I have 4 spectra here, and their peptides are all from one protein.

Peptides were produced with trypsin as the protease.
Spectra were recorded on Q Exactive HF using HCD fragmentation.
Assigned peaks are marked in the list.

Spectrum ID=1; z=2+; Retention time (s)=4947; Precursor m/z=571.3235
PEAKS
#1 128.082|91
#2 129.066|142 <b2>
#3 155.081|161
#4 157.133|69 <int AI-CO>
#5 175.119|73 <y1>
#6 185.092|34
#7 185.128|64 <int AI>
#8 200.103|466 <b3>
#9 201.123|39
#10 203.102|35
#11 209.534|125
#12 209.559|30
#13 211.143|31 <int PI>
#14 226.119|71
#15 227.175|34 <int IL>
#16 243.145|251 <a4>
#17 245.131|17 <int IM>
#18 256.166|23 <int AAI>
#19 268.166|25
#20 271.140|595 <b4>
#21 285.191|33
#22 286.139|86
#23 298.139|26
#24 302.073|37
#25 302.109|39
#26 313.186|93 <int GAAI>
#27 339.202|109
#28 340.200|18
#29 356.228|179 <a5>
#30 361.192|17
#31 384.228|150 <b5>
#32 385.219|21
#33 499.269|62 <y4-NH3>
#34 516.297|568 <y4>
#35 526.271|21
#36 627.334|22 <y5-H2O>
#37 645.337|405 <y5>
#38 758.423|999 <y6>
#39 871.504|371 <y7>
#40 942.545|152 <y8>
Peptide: AGAAILEPIMR, confident

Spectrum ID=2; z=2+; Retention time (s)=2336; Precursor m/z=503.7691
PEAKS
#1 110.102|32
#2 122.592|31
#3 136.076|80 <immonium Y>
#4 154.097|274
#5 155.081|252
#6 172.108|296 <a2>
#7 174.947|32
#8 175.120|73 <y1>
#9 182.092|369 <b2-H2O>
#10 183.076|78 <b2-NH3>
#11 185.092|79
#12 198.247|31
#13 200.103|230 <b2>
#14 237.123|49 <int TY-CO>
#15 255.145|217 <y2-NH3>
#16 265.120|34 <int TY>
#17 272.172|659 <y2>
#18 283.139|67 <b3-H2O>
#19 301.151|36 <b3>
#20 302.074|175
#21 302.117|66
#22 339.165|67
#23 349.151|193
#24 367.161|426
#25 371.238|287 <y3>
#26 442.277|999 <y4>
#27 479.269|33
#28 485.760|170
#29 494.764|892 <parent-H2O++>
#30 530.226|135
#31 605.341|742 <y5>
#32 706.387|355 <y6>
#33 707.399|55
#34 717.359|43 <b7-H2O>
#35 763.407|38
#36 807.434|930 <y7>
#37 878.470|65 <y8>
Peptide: QATTYAVPR, confident

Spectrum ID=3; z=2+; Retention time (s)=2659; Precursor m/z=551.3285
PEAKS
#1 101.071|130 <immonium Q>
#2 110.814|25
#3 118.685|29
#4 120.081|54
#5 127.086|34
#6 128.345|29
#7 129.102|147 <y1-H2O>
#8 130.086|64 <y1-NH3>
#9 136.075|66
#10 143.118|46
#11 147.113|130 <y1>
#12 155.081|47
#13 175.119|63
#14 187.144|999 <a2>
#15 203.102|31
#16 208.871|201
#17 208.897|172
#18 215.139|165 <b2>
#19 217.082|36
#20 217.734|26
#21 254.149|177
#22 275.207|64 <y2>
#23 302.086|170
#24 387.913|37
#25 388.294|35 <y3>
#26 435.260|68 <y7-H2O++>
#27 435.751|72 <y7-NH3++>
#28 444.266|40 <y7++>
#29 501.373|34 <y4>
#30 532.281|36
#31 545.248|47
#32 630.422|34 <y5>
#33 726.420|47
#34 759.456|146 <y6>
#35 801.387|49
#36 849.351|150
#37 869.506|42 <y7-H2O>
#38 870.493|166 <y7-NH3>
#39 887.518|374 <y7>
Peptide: TIQEEIIKK, confident

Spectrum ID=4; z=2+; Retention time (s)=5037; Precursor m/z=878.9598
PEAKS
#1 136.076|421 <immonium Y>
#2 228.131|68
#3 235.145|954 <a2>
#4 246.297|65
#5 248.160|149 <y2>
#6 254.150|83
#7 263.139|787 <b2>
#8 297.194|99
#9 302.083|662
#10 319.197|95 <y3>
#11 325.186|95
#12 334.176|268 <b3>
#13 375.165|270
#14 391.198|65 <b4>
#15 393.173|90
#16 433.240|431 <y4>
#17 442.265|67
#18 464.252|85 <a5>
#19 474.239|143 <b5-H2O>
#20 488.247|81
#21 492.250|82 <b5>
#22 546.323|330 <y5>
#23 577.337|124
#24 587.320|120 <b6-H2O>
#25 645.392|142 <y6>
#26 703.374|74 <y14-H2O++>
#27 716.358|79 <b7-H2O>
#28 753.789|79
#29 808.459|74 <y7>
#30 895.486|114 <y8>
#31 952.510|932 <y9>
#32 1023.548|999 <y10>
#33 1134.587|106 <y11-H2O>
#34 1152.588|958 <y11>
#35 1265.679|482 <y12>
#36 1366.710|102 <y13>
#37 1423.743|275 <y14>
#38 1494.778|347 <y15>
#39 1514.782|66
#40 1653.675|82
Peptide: VYAGTLEAGSYVLNATK, confident

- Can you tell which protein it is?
  Elongation factor G (fusA, A0A3Q8C8L0, Liquorilactobacillus hordei).

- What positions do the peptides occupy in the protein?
  QATTYAVPR (124-132), VYAGTLEAGSYVLNATK (332-348), AGAAILEPIMR (598-608), TIQEEIIKK (683-691).

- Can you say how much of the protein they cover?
  7%, that is 46 of 697 residues.